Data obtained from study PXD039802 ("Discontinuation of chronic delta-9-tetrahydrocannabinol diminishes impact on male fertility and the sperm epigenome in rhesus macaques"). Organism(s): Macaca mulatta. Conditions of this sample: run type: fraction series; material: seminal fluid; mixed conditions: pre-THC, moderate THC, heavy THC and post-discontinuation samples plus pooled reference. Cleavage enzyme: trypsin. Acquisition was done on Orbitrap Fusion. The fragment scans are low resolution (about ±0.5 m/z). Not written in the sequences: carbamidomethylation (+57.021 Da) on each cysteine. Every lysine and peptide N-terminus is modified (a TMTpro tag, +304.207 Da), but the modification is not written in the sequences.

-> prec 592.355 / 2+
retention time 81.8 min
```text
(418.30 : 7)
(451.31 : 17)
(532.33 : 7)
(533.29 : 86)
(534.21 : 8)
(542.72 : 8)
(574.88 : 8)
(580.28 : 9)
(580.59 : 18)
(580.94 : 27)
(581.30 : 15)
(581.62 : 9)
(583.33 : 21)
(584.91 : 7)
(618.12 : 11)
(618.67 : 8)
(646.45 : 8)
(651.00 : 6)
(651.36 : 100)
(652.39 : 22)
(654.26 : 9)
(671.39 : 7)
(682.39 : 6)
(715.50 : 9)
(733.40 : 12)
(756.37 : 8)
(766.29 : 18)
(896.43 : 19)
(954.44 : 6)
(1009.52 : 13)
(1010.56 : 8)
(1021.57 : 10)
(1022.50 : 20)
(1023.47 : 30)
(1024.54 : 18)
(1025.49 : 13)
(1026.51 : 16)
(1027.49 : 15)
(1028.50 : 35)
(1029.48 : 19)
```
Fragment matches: 651.36 y5+, 533.29 b2+, 652.39 y5+ isotope, 583.33 precursor-H2O++, 896.43 b5+, 766.29 y6+, 451.31 y3+, 1009.52 b6+, 733.40 b4+, 646.45 b3+, 534.21 b2+ isotope, 1010.56 b6+ isotope, 418.30 b1+
Proposed peptide: IDLSYLR
How sure: 99%
Elemental formula: C48[13C]7H91N11[15N]2O15
Matched intensity: 49%
Cleavages seen: 6 of 6
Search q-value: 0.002
Organism: Macaca mulatta
Observed mass: 1182.695 Da
Order not fixed by the main ion series: none